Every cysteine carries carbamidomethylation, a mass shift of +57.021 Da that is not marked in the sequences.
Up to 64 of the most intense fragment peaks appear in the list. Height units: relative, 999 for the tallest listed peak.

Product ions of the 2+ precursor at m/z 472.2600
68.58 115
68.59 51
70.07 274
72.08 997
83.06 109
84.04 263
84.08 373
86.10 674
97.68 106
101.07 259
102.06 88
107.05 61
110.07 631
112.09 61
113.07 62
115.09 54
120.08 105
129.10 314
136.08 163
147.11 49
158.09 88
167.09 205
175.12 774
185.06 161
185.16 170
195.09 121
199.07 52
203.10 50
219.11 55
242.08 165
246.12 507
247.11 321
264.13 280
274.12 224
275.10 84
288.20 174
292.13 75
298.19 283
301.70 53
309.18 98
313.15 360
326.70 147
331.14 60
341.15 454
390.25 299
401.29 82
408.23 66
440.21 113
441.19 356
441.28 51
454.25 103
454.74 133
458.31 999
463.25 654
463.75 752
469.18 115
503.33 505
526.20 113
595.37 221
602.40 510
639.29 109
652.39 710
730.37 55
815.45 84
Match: QYGHGILR (0.99)
Mods: none
Monoisotopic mass: 942.5035 Da
Precursor mass error: +2.0 ppm
Explained intensity: 54%
Backbone bonds with an ion: 7 of 7
Observed mass: 942.505 Da
Peak labels:
68.58 115 unassigned
68.59 51 unassigned
70.07 274 unassigned
72.08 997 unassigned
83.06 109 unassigned
84.04 263 immonium Q-NH3
84.08 373 unassigned
86.10 674 immonium L/I
97.68 106 unassigned
101.07 259 a1
102.06 88 unassigned
107.05 61 unassigned
110.07 631 immonium H
112.09 61 immonium R-NH3
113.07 62 unassigned
115.09 54 unassigned
120.08 105 unassigned
129.10 314 unassigned
136.08 163 immonium Y
147.11 49 unassigned
158.09 88 y1-NH3
167.09 205 internal GH-CO
175.12 774 y1
185.06 161 unassigned
185.16 170 unassigned
195.09 121 internal GH
199.07 52 unassigned
203.10 50 unassigned
219.11 55 unassigned
242.08 165 unassigned
246.12 507 unassigned
247.11 321 unassigned
264.13 280 a2
274.12 224 b2-H2O
275.10 84 b2-NH3
288.20 174 y2
292.13 75 b2
298.19 283 y5^2
301.70 53 unassigned
309.18 98 unassigned
313.15 360 unassigned
326.70 147 y6^2
331.14 60 b3-H2O
341.15 454 unassigned
390.25 299 unassigned
401.29 82 y3
408.23 66 y7^2
440.21 113 unassigned
441.19 356 unassigned
441.28 51 y4-NH3
454.25 103 unassigned
454.74 133 unassigned
458.31 999 y4
463.25 654 p-H2O^2
463.75 752 p-NH3^2
469.18 115 b4-NH3
503.33 505 unassigned
526.20 113 b5-NH3
595.37 221 y5
602.40 510 unassigned
639.29 109 b6-NH3
652.39 710 y6
730.37 55 unassigned
815.45 84 y7

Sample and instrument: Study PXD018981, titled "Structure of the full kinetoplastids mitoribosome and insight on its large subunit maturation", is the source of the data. Organisms in this study: Leishmania tarentolae and Trypanosoma cruzi cruzi. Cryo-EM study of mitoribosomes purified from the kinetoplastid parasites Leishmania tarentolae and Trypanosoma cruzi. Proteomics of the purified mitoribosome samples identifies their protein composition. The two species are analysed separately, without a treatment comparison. Proteolysis was carried out with trypsin. Peptides were fragmented with HCD and the spectra were recorded on Q Exactive.